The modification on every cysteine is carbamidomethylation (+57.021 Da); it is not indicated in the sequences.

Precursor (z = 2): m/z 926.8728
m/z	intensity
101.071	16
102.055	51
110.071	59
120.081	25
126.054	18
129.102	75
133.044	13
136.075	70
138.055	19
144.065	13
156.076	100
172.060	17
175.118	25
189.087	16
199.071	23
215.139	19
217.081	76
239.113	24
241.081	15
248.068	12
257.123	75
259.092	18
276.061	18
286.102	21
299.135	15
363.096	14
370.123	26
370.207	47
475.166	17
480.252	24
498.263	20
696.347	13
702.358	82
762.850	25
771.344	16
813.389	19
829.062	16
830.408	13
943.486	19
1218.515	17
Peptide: [Acetyl]-ESESCDCLQGFQLTH
Conf.: 0.99
Next best: none
Elemental formula: C75H113N21O30S2; Calculated mass: 1851.7404 Da; Matched intensity: 73%; Backbone bonds with an ion: 10 of 14; Order taken from the database: E3-S4, C5-C7, G10-F11
Peaks accounted for: immonium Q = 101.071, immonium E = 102.055, immonium H = 110.071, immonium F = 120.081, immonium C(cam) = 133.044, a1 = 144.065, y1 = 156.076, b1 = 172.060, SE-CO internal = 189.087, SE-H2O internal = 199.071, LT internal = 215.139, SE internal = 217.081, y2-H2O = 239.113, b2-H2O = 241.081, SC internal = 248.068, y2 = 257.123, b2 = 259.092, CD internal = 276.061, SCD internal = 363.096, b3-H2O = 370.123, y3 = 370.207, b4 = 475.166, y4-H2O = 480.252, y4 = 498.263, y6 = 702.358, y7-NH3 = 813.389, y7 = 830.408, y8 = 943.486

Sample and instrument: Organism(s): Homo sapiens. Sample details: run type: fraction series; material: post-mortem brain tissue; clinical group: dementia; fraction: ERLIC fraction 18. The spectra were recorded with HCD fragmentation.